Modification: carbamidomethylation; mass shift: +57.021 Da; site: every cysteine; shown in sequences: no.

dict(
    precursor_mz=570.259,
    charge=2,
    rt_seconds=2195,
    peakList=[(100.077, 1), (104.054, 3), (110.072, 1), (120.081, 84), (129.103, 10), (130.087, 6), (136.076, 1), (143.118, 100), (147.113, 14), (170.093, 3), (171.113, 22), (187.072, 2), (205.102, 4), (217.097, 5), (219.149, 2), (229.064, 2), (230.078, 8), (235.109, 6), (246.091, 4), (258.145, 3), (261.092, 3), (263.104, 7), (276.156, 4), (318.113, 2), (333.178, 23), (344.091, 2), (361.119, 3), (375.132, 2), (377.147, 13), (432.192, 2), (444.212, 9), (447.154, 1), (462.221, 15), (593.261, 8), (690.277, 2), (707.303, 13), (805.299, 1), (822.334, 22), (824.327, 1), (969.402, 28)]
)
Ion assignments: y1 +K 147.113 | y2 +E 276.156 | y3 +G 333.178 | y4 +E 462.221 | y5 +M 593.261 | y6 +N 707.303 | y7 +D 822.334 | y8 +F 969.402 | b2 +AV 171.113 | y1-18 129.103 | y1-17 130.087 | y2-18 258.145 | y4-18 444.212 | y6-17 690.277 | y7-17 805.299 | a2 143.118 | internal EG 187.072 | internal DN 230.078 | internal FD-28 235.109 | internal NM 246.091 | internal ME 261.092 | internal FD 263.104 | internal MEG 318.113 | internal DNM 361.119 | internal NME 375.132 | internal FDN 377.147 | internal MEGE 447.154 | imm M 104.054 | imm F 120.081
Possible sequences:
1. AVFDNMEGEK (0.99)
Modifications: none; Molecular formula: C48H74N12O18S; Theoretical neutral mass: 1138.4965 Da; Matched intensity: 95%; Bonds covered: 8 of 9; Protein: Pyruvate:ferredoxin (Flavodoxin) oxidoreductase (HMPREF9195_00206, A0AA87NRN2); Neutral mass: 1138.503 Da; Residues whose order the peaks leave open: A1-V2

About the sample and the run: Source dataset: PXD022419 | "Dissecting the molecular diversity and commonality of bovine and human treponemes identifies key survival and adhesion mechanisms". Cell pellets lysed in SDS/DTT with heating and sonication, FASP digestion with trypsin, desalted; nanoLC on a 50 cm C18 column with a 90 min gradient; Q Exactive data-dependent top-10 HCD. Sample details: organism: Treponema sp. T19; material: cell pellet. For digestion, trypsin was used. MS instrument: Q Exactive.